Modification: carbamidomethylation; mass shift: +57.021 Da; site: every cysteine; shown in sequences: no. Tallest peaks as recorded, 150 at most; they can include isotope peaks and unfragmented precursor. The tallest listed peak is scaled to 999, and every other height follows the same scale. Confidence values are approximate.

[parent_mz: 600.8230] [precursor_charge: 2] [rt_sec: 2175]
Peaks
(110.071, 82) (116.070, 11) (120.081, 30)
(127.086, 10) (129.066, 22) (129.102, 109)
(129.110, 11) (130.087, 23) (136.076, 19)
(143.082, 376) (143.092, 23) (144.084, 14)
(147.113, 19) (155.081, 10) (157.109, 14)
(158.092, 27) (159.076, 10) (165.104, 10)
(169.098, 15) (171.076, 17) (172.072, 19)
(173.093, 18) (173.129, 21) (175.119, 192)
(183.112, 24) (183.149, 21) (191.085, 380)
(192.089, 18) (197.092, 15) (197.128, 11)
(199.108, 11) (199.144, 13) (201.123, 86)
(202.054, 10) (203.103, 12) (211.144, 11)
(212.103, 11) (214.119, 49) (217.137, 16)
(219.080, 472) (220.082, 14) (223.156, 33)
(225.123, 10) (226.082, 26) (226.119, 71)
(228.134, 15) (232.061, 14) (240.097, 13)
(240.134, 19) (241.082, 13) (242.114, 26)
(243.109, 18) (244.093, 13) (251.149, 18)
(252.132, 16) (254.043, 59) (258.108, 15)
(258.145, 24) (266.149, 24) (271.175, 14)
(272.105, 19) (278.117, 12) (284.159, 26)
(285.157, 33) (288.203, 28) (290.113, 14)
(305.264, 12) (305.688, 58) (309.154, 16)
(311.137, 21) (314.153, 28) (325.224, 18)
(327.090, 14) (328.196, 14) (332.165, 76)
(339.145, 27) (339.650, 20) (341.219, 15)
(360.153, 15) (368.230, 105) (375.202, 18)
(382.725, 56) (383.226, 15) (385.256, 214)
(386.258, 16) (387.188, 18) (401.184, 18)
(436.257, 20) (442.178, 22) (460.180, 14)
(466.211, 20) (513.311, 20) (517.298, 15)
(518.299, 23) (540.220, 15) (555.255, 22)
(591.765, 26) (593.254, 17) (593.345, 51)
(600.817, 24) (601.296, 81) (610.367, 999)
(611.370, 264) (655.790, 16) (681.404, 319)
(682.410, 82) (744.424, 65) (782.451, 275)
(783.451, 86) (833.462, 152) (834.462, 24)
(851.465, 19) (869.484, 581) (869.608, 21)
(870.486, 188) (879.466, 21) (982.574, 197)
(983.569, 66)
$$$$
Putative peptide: SMLSTAPQPIR, very strong
Chemical formula: C51H89N15O16S; Error: -1.5 ppm; Explained intensity: 70%; Precursor neutral mass: 1199.631 Da
Fragment assignments:
155.081 → internal TA-H2O
157.109 → y1-H2O
158.092 → y1-NH3
169.098 → internal AP
173.093 → internal TA
173.129 → internal LS-CO
175.119 → y1
183.112 → internal LS-H2O
183.149 → internal PI-CO
191.085 → a2
192.089 → a2 iso1
201.123 → internal LS
211.144 → internal PI
219.080 → b2
220.082 → b2 iso1
226.119 → internal PQ
271.175 → y2-NH3
288.203 → y2
305.688 → y5²⁺
314.153 → b3-H2O
332.165 → b3
368.230 → y3-NH3
382.725 → y7-H2O²⁺
383.226 → y7-H2O²⁺ iso1
385.256 → y3
386.258 → y3 iso1
401.184 → b4-H2O
436.257 → internal PQPI
513.311 → y4
593.345 → y5-NH3
610.367 → y5
611.370 → y5 iso1
681.404 → y6
682.410 → y6 iso1
782.451 → y7
783.451 → y7 iso1
869.484 → y8
870.486 → y8 iso1
982.574 → y9
983.569 → y9 iso1

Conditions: Derived from Homo sapiens. The data were collected using HCD fragmentation.